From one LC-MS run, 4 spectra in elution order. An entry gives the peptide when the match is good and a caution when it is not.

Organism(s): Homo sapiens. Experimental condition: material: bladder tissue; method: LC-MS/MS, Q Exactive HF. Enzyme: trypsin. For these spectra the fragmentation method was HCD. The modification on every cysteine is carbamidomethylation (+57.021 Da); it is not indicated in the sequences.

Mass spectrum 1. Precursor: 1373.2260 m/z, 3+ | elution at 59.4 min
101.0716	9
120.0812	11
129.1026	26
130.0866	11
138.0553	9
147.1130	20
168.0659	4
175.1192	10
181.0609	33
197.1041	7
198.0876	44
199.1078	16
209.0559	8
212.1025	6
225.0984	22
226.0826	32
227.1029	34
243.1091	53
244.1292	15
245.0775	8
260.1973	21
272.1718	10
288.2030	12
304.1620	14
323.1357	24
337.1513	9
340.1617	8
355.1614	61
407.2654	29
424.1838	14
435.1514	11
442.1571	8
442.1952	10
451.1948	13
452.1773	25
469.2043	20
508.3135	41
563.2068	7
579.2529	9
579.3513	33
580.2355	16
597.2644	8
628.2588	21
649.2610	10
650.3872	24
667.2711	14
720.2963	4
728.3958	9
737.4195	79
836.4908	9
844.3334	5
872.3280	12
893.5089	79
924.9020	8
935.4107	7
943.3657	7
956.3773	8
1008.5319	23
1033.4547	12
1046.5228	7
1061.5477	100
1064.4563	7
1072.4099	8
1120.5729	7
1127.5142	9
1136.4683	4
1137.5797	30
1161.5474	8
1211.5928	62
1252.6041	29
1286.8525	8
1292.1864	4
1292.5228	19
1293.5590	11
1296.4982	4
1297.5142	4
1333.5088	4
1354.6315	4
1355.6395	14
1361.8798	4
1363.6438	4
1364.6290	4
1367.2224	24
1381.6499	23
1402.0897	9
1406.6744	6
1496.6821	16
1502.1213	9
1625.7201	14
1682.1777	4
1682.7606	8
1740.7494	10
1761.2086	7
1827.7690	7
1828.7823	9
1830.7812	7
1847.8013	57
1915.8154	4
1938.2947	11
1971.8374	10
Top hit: QNPEQSADEDAEKNEEDSEGSSDEDEDEDGVSAATFLK as its M+1 isotope
Certainty: 90%
Modifications: none
Elemental formula: C163H246N44O81
Explained intensity: 63%
Labelled peaks:
101.0716,a1
120.0812,imm. F
129.1026,y1-H2O
130.0866,y1-NH3
147.1130,y1
199.1078,internal PE-CO
212.1025,internal NP
225.0984,b2-H2O
226.0826,b2-NH3
227.1029,internal PE
243.1091,b2
244.1292,internal GVS
245.0775,internal DE
260.1973,y2
323.1357,b3-NH3
337.1513,internal PEQ-H2O
340.1617,b3
355.1614,internal PEQ
407.2654,y3
442.1952,internal PEQS
451.1948,b4-H2O
452.1773,b4-NH3
469.2043,b4
508.3135,y4
579.2529,b5-H2O
579.3513,y5
580.2355,b5-NH3
597.2644,b5
628.2588,internal PEQSAD
650.3872,y6
667.2711,b6-NH3
737.4195,y7
836.4908,y8
893.5089,y9
956.3773,b17-H2O++
1008.5319,y10
1137.5797,y11
1252.6041,y12
1292.1864,y36+++
1292.5228,y36+++ isotope
1296.4982,b12-H2O
1363.6438,y13-H2O
1364.6290,y13-NH3
1367.2224,precursor-NH3+++
1381.6499,y13
1402.0897,y26++
1496.6821,y14
1502.1213,y28++
1625.7201,y15
1740.7494,y16
1827.7690,y17
1828.7823,y17 isotope
1971.8374,y19

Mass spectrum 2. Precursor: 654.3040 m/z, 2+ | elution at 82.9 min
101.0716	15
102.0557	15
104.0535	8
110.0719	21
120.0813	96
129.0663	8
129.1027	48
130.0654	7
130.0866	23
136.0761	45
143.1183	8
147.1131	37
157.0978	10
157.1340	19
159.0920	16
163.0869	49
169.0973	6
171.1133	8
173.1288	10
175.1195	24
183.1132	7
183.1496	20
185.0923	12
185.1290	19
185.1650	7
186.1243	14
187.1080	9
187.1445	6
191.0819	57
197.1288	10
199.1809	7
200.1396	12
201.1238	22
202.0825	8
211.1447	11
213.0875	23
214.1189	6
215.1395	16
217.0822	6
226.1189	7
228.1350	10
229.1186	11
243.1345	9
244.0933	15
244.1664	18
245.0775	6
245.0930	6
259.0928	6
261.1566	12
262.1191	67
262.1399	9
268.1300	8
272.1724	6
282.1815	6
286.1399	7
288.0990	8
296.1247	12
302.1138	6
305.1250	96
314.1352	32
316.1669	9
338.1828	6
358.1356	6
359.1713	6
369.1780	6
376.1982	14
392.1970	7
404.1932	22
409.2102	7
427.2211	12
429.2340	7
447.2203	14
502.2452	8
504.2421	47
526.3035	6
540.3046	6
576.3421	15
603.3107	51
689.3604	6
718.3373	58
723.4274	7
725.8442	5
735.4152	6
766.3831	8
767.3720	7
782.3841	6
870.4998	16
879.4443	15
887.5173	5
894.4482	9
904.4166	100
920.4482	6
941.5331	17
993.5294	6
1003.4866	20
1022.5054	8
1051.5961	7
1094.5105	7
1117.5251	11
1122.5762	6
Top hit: [Carbamyl]-FNVWDVGGQDK
Certainty: 99%
Modifications: carbamylation on the N-terminus
Elemental formula: C58H82N16O19
Explained intensity: 51%
Source protein: ADP-ribosylation factor 6 (ARF6, P62330)
Species: Homo sapiens
Labelled peaks:
101.0716,imm. Q
120.0813,imm. F
129.1027,y1-H2O
130.0866,y1-NH3
147.1131,y1
157.0978,internal VG
159.0920,imm. W
163.0869,a1
186.1243,internal NV-CO
191.0819,b1
214.1189,internal NV
244.0933,internal QD
262.1399,y2
288.0990,b2-NH3
302.1138,internal WD
305.1250,b2
358.1356,internal GGQD
376.1982,a3
404.1932,b3
447.2203,y4
502.2452,y9++
504.2421,y5
603.3107,y6
718.3373,y7
904.4166,y8
1003.4866,y9
1117.5251,y10

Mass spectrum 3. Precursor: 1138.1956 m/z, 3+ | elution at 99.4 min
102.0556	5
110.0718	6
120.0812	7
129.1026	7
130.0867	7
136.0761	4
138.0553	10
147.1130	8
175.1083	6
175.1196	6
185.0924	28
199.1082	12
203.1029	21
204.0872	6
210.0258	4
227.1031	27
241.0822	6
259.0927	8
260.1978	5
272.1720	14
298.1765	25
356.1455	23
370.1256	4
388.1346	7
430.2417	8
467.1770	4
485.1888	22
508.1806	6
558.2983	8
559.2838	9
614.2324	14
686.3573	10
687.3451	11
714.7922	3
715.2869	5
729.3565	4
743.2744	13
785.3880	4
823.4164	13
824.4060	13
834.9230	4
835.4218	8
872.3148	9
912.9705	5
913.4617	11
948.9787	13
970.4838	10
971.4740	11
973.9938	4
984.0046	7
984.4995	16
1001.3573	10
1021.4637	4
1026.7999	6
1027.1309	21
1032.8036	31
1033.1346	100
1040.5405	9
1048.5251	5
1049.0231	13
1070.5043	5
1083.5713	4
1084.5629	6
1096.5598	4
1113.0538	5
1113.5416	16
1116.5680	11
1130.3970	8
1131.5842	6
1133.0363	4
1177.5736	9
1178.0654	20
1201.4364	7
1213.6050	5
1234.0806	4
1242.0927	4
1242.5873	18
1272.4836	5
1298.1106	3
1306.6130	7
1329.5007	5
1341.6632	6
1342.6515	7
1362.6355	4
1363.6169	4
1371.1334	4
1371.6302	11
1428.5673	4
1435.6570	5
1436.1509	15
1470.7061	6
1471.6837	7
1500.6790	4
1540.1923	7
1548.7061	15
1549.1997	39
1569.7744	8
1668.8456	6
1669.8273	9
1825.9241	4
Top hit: TTIPEEEEEEEEAAGVVVEEELFHQQ[Deamidated]GTPR
Certainty: 40%
Runners-up: TTIPEEEEEEEEAAGVVVEEELFHQ[Deamidated]QGTPR (35%); TTIPEEEEEEEEAAGVVVEEELFHQQGTPR as its M+1 isotope (20%)
Source protein: Lamin-B1 (LMNB1, P20700)
Species: Homo sapiens
Labelled peaks (top candidate):
102.0556,imm. E
110.0718,imm. H
120.0812,imm. F
175.1083,a2
175.1196,y1
185.0924,b2-H2O
199.1082,internal TP
203.1029,b2
227.1031,internal PE
241.0822,internal EE-H2O
259.0927,internal EE
272.1720,y2
298.1765,b3-H2O
356.1455,internal PEE
370.1256,internal EEE-H2O
388.1346,internal EEE
430.2417,y4
485.1888,internal PEEE
559.2838,y5
614.2324,internal PEEEE
687.3451,y6
743.2744,internal PEEEEE
824.4060,y7
835.4218,y14++
913.4617,y16++
948.9787,y17++
971.4740,y8
984.4995,y18++
1033.1346,y27+++
1049.0231,y19++
1084.5629,y9
1113.5416,y20++
1178.0654,y21++
1213.6050,y10
1234.0806,y22-NH3++
1242.5873,y22++
1298.1106,y23-H2O++
1342.6515,y11
1362.6355,y24-H2O++
1363.6169,b24++
1371.6302,y24++
1436.1509,y25++
1471.6837,y12
1500.6790,y26++
1540.1923,y27-H2O++
1549.1997,y27++
1669.8273,y14
1825.9241,y16

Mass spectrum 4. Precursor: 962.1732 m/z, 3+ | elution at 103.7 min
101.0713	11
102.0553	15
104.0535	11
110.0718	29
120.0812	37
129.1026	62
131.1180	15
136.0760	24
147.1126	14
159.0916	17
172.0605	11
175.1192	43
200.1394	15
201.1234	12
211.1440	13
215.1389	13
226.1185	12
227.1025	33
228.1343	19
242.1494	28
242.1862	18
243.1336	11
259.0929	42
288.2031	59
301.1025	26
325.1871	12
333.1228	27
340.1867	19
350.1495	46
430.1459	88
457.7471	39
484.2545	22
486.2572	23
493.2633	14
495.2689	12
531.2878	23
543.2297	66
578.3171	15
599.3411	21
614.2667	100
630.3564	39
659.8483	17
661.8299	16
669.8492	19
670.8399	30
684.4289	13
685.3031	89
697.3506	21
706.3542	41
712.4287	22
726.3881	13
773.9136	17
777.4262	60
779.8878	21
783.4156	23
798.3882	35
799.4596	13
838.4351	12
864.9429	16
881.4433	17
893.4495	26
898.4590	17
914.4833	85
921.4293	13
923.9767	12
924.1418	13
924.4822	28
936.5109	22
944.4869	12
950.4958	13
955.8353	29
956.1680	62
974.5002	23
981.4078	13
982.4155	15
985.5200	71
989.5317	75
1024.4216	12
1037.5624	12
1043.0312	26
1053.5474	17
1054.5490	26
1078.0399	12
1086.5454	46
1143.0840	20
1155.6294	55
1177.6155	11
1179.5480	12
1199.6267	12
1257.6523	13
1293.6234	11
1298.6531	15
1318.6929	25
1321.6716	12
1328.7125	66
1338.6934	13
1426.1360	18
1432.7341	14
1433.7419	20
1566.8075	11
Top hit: LKEDLLSHTTAELNYGLAHFVNEIR as its M+1 isotope
Certainty: 90%
Modifications: none
Elemental formula: C129H203N35O40
Explained intensity: 53%
Source protein: Zinc finger MYM-type protein 2 (ZMYM2, Q9UBW7)
Species: Homo sapiens
Labelled peaks:
102.0553,imm. E
110.0718,imm. H
120.0812,imm. F
136.0760,imm. Y
175.1192,y1
200.1394,internal LN-CO
201.1234,internal LS
215.1389,internal EL-CO
228.1343,internal LN
242.1494,internal GLA
242.1862,b2
243.1336,internal EL
288.2031,y2
457.7471,y7++
484.2545,y8-H2O++
486.2572,b4
493.2633,y8++
531.2878,y4
578.3171,y10++
599.3411,b5
630.3564,y5
659.8483,y11++
669.8492,b12++
684.4289,a6
712.4287,b6
726.3881,b13++
777.4262,y6
783.4156,b14++
799.4596,b7
838.4351,y22+++
864.9429,b15++
881.4433,y23+++
893.4495,b16++
914.4833,y7
923.9767,y16++
924.1418,y24+++
924.4822,y24+++ isotope
936.5109,b8
955.8353,precursor-H2O+++
956.1680,precursor-NH3+++
974.5002,y17++
985.5200,y8
1037.5624,b9
1043.0312,y18++
1078.0399,y19-NH3++
1086.5454,y19++
1143.0840,y20++
1155.6294,y10
1199.6267,y21++
1298.6531,b23++
1318.6929,y11
1321.6716,y23++
1338.6934,b12
1432.7341,y12
1433.7419,y12 isotope